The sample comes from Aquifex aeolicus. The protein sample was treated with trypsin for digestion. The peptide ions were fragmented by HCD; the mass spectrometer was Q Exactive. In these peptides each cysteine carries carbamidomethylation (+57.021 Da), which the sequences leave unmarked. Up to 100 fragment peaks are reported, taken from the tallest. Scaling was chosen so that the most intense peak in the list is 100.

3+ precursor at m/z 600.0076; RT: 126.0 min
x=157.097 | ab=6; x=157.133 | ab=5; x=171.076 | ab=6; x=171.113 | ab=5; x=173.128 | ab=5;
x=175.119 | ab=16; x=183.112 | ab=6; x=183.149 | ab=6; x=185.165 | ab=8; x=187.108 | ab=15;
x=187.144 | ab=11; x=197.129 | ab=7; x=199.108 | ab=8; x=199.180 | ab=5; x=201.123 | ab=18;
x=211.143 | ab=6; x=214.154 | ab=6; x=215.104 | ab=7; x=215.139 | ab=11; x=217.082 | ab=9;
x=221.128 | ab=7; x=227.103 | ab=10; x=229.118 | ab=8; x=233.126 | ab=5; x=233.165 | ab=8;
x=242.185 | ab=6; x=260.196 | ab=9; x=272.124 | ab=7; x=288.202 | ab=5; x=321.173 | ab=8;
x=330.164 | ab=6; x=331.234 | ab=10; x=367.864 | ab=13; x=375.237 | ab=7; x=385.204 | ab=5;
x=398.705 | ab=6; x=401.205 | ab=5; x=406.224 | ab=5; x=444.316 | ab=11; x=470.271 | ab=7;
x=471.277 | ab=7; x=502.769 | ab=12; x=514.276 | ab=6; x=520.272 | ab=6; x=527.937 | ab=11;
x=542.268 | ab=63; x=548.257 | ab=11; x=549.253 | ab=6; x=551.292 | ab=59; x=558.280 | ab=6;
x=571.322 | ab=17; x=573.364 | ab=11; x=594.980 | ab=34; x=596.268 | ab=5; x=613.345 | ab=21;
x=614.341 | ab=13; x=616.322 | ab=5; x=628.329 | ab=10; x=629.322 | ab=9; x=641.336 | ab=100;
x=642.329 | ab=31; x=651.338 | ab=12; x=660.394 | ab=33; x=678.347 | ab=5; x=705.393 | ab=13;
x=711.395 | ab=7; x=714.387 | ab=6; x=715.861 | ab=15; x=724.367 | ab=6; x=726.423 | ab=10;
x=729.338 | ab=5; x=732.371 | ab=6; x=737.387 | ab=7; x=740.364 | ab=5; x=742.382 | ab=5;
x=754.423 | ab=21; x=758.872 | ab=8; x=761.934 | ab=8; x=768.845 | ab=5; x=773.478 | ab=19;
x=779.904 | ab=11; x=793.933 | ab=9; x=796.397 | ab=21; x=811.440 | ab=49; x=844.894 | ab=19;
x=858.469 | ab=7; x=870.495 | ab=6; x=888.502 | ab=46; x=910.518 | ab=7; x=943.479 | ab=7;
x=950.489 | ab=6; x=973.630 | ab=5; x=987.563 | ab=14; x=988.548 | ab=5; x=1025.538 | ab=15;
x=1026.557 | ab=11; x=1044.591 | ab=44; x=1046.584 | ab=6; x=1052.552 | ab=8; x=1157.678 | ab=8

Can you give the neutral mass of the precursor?
(m/z − 1.00728) × 3 = 1797.001 Da.

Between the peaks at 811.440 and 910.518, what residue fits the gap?
Delta = 99.078; match: valine (V) (residue mass 99.068).

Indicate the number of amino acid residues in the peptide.
It has 18 residues.

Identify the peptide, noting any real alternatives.
1) RAGAGEVIGVDISELALK [99%]

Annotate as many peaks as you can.
260.196 → y2
331.234 → y3
444.316 → y4
573.364 → y5
660.394 → y6
773.478 → y7
888.502 → y8
987.563 → y9
1044.591 → y10
1157.678 → y11
542.268 → b6
641.336 → b7
321.173 → b7 2+
754.423 → b8
811.440 → b9
406.224 → b9 2+
910.518 → b10
1025.538 → b11
242.185 → y2-H2O
870.495 → y8-H2O
737.387 → b8-NH3
514.276 → a6
613.345 → a7
726.423 → a8
272.124 → internal GVD
330.164 → internal ISE
401.205 → internal SELA

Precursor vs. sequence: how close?
Calculated m/z 600.0071 implies an error of +0.8 ppm.